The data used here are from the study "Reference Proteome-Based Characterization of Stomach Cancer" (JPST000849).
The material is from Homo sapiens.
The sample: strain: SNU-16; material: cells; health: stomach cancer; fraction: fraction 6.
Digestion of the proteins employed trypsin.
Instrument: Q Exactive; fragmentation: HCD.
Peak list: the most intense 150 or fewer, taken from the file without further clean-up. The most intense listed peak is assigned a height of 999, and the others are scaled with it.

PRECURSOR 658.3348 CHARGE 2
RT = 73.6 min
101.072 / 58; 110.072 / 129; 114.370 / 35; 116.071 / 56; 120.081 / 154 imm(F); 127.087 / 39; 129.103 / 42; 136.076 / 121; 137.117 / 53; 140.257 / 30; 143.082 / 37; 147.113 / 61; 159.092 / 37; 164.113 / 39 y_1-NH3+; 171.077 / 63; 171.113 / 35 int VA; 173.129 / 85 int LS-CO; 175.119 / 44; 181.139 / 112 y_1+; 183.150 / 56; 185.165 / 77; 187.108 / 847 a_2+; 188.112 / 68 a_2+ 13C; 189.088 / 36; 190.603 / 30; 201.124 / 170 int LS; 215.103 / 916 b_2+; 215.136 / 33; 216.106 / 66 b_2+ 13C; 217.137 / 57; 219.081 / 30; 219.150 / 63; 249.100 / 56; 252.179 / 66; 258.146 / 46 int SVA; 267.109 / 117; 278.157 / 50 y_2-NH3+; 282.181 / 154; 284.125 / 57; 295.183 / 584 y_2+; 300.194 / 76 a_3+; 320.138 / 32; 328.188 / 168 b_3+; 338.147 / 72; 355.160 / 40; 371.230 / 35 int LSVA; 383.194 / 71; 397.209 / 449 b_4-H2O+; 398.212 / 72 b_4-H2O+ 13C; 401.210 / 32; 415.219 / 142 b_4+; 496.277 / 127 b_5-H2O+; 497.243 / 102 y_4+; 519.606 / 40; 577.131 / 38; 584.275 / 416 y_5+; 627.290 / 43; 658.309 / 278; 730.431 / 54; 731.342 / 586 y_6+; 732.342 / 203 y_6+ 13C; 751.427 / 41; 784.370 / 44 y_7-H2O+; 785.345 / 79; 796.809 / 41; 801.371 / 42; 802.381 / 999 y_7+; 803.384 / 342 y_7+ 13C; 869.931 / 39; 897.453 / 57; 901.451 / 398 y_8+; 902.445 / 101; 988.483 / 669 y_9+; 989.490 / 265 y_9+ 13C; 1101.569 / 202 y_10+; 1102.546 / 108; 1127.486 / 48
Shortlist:
  DVLSVAFSSDNR(+6) - 0.99
Formula: C49[13C]6H88N16O21
Theoretical neutral mass: 1314.6511 Da
Intensity explained: 75%
Backbone bonds with an ion: 9 of 11
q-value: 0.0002
Measured neutral mass: 1314.655 Da